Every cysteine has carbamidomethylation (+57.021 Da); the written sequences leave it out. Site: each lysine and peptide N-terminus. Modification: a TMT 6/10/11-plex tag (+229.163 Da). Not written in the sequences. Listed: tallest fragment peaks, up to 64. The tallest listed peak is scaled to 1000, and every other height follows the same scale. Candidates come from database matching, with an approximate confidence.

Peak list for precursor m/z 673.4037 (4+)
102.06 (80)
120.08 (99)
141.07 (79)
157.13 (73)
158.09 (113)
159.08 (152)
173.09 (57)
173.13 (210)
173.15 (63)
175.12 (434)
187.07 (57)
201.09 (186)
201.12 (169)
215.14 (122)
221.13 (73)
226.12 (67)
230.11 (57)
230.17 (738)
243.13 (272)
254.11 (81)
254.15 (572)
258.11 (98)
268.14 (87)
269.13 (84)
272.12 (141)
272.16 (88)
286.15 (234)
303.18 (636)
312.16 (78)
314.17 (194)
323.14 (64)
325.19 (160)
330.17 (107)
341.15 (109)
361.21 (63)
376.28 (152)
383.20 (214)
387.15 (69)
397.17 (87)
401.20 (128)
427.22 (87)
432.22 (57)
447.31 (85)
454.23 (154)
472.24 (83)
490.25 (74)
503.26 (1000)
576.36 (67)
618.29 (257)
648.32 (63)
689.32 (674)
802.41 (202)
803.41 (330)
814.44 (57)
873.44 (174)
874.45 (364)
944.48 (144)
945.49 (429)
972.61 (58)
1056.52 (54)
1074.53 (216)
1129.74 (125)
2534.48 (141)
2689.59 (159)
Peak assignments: imm. E at 102.06, whole tag at 230.17, b1 at 361.21, y1 at 376.28, y2 at 447.31, b2-18 at 472.24, b2 at 490.25, y3 at 576.36, b4 at 648.32, y6 at 1129.74
Proposed peptide: MQ[Deamidated]ASIEKGGSLPKVEAK (0.90)
Modifications: deamidation on Q2; Formula: C108[13C]16H212N24[15N]4O34S; Theoretical neutral mass: 2689.5860 Da; Matched intensity: 13%; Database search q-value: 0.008; Neutral mass: 2689.586 Da; Stretches of unproven order: A3-S4, I5-L11, P12-V14

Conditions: In terms of species, the sample is from Homo sapiens. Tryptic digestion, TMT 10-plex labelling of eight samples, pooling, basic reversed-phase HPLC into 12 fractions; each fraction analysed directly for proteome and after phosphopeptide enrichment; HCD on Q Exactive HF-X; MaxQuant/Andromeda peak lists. The sample: strain: iPSC line with NKX2-1 GFP and SFTPC tdTomato reporters; material: iPSC-derived alveolar epithelial type 2 cells; genotype: doxycycline-inducible KRAS G12D in AAVS1; extract: whole proteome; tmt mix: doxycycline vs vehicle. The proteins underwent trypsin digestion. Source instrument: Q Exactive HF-X. These are deconvoluted peaks, so an ion of higher charge, the precursor included, can appear at its 1+ m/z.